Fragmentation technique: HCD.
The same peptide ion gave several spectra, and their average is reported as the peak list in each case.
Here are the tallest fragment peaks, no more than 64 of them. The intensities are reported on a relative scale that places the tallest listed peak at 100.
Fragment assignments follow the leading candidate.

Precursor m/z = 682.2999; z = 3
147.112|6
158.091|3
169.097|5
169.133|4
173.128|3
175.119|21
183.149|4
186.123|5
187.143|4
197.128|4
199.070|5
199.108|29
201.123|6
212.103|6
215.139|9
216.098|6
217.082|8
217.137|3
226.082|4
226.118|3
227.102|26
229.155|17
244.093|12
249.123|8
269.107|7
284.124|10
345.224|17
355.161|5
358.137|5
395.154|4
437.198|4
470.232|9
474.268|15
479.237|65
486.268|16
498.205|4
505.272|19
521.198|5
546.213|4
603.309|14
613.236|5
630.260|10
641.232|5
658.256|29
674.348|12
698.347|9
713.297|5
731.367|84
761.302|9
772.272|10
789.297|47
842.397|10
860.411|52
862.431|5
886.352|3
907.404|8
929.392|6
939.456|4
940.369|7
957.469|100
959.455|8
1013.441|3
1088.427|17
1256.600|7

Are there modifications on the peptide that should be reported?
Nope.

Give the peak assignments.
y1 +R 175.119, y3 +GI 345.224, y4 +E 474.268, y5 +E 603.309, y6 +A 674.348, y7 +G 731.367, y8 +E 860.411, y9 +P 957.469, y9++ 479.237, y12 +PAM 1256.600, b2 +NE 244.093, b3 +N 358.137, b4 +Y 521.198, b5 +H 658.256, b6 +M 789.297, b6++ 395.154, b7 +P 886.352, b9 +AM 1088.427, y1-NH3 158.091, y8-H2O 842.397, y9-H2O 939.456, y9-H2O++ 470.232, b2-H2O 226.082, b5-NH3 641.232, b6-NH3 772.272, b8-NH3 940.369, a2 216.098, a5 630.260, a6 761.302, internal PA 169.097, internal PE-CO 199.108, internal PE 227.102, internal HM 269.107, internal PEG 284.124, internal PEGA 355.161, internal HMPA 437.198, internal NYHM 546.213

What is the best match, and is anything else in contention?
NENYHMPAMPEGAEEGIR
Confidence: 99%

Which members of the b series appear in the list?
b2, b3, b4, b5, b6, b7 and b9.